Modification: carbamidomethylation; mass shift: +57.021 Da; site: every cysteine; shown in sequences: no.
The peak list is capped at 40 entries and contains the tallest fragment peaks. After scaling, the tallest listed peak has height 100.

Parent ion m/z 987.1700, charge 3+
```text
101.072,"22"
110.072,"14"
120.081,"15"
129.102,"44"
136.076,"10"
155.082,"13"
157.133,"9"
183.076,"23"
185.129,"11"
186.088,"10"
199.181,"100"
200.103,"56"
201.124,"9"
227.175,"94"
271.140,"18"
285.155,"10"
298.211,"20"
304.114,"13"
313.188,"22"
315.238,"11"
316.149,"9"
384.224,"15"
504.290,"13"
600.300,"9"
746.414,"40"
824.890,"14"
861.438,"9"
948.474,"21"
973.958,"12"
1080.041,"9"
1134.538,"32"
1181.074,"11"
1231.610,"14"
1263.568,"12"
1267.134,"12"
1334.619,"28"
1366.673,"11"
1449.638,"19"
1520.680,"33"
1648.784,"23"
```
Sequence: ILAQATSDLVNAIKADAEGESDLENSRK isolated at M+1
Conf.: 85%
Could also be: none of these, probability 15%
Modifications: none | Theoretical neutral mass: 2957.4942 Da | From protein: Talin-1 (TLN1, Q9Y490) | Stretches of unproven order: S7-D8, L9-V10, N11-I13, G19-E20, L23-E24, N25-K28
Matched peaks: Imm-Q (101.072), y1-H2O (129.102), internal-LA-CO (157.133), internal-LA (185.129), internal-NA (186.088), a2 (199.181), internal-AQ (200.103), b2 (227.175), internal-AQA (271.140), internal-VNA (285.155), b3 (298.211), internal-TSD (304.114), internal-LAQ (313.188), internal-SDL (316.149), internal-LAQA (384.224), y4 (504.290), y6 (746.414), y15++ (824.890), y7 (861.438), y8 (948.474), y18++ (973.958), y20++ (1080.041), y10 (1134.538), y22++ (1181.074), y23++ (1231.610), y11 (1263.568), y24++ (1267.134), y12 (1334.619), y26++ (1366.673), y13 (1449.638), y14 (1520.680), y15 (1648.784)

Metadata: Origin (species): Homo sapiens. The digestion used trypsin. Fragmentation was carried out by HCD.